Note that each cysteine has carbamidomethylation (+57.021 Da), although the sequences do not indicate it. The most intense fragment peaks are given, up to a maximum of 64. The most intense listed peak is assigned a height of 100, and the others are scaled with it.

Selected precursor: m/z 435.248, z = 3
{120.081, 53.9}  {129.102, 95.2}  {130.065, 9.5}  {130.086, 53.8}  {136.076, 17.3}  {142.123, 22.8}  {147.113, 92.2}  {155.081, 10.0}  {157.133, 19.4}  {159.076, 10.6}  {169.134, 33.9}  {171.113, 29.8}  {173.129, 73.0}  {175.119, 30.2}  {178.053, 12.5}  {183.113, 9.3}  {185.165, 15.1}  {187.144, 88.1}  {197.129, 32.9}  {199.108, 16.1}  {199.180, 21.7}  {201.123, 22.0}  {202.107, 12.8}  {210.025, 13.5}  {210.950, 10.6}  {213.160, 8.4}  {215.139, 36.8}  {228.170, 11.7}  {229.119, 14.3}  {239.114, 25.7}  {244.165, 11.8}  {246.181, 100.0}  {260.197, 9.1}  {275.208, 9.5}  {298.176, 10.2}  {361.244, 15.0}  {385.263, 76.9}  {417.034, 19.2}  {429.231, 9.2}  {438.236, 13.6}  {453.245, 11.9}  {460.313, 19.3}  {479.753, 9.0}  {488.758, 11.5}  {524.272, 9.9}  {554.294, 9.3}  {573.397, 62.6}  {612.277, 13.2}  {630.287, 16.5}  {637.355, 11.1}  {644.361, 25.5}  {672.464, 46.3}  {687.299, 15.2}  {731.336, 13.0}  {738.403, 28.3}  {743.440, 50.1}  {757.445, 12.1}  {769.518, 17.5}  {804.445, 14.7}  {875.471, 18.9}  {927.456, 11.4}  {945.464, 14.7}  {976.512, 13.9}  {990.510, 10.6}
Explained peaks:
147.113 y1
246.181 y2
524.272 y4
637.355 y5
738.403 y6
438.236 y7^2+
976.512 y8
488.758 y8^2+
215.139 b2
129.102 y1-18
130.086 y1-17
228.170 y2-18
429.231 y7-18^2+
479.753 y8-18^2+
197.129 b2-18
187.144 a2
453.245 internal-TLTH
136.076 imm Y
Candidate: ITLTHTLYDVK (very high)
Modifications: none
Calculated monoisotopic mass: 1302.7184 Da
Bond coverage: 8 of 10
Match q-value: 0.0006
Protein match: Kinesin-like protein KIF13B (KIF13B, Q9NQT8)
Position in protein: 228-238
Species: Homo sapiens
Neutral mass: 1302.722 Da
Order not fixed by the main ion series: I1-T2, Y8-D9

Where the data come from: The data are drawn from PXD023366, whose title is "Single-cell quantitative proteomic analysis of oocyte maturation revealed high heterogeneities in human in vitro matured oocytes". The sample is from Homo sapiens. Experimental condition: material: oocyte (single cell); time: germinal vesicle stage; treatment: none (immature). Enzyme: trypsin. Instrument = Q Exactive HF; fragmentation = HCD.